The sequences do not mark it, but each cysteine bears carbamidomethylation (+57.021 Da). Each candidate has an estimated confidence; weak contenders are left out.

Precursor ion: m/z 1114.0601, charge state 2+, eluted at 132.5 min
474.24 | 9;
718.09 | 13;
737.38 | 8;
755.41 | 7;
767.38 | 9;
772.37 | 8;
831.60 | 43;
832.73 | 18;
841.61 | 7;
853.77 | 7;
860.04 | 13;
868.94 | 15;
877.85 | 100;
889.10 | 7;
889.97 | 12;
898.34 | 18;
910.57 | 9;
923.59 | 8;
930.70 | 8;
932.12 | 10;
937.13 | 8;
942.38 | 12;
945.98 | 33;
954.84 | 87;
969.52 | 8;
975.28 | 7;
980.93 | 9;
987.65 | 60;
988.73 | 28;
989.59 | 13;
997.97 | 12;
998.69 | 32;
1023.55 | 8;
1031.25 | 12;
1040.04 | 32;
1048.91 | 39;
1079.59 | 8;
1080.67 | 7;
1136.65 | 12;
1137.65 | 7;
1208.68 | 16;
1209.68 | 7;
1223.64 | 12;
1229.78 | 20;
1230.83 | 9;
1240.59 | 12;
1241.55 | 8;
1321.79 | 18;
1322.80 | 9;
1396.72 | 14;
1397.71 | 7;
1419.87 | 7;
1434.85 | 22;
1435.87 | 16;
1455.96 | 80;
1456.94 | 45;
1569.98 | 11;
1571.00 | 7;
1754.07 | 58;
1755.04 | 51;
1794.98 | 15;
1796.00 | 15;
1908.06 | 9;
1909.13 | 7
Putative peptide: DSAAEPSNPELEGVRELLSTL (confidence 99%)
Chemical formula: C94H155N25O37 | Bonds covered: 11 of 20 | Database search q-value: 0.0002 | Protein's organism: Schizosaccharomyces pombe
Assigned peaks:
474.24 | 9 (b5);
718.09 | 13 (?);
737.38 | 8 (?);
755.41 | 7 (b8-NH3);
767.38 | 9 (?);
772.37 | 8 (b8);
831.60 | 43 (y7);
832.73 | 18 (y7 iso1);
841.61 | 7 (?);
853.77 | 7 (?);
860.04 | 13 (?);
868.94 | 15 (?);
877.85 | 100 (y16(2+));
889.10 | 7 (b17-H2O(2+));
889.97 | 12 (?);
898.34 | 18 (?);
910.57 | 9 (?);
923.59 | 8 (?);
930.70 | 8 (y8);
932.12 | 10 (?);
937.13 | 8 (?);
942.38 | 12 (y17(2+));
945.98 | 33 (?);
954.84 | 87 (b18(2+));
969.52 | 8 (?);
975.28 | 7 (?);
980.93 | 9 (?);
987.65 | 60 (y9);
988.73 | 28 (y9 iso1);
989.59 | 13 (?);
997.97 | 12 (?);
998.69 | 32 (?);
1023.55 | 8 (?);
1031.25 | 12 (?);
1040.04 | 32 (?);
1048.91 | 39 (b20(2+));
1079.59 | 8 (?);
1080.67 | 7 (?);
1136.65 | 12 (?);
1137.65 | 7 (?);
1208.68 | 16 (?);
1209.68 | 7 (?);
1223.64 | 12 (b12-NH3);
1229.78 | 20 (y11);
1230.83 | 9 (y11 iso1);
1240.59 | 12 (b12);
1241.55 | 8 (b12 iso1);
1321.79 | 18 (?);
1322.80 | 9 (?);
1396.72 | 14 (b14);
1397.71 | 7 (b14 iso1);
1419.87 | 7 (?);
1434.85 | 22 (?);
1435.87 | 16 (?);
1455.96 | 80 (y13);
1456.94 | 45 (y13 iso1);
1569.98 | 11 (y14);
1571.00 | 7 (y14 iso1);
1754.07 | 58 (y16);
1755.04 | 51 (y16 iso1);
1794.98 | 15 (b17);
1796.00 | 15 (b17 iso1);
1908.06 | 9 (b18);
1909.13 | 7 (b18 iso1)

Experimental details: Derived from Schizosaccharomyces pombe OY26. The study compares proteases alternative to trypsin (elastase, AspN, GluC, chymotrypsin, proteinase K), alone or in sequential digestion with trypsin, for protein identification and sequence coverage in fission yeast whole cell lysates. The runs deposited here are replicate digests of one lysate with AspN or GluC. The sample: strain: oy26; material: whole cell lysate; extract: in-gel digest with AspN. Protease for the digest: Asp-N. Fragmentation was carried out by CID, with LTQ Orbitrap Elite as the instrument. Low-resolution MS/MS; allow 0.5 m/z on fragment masses.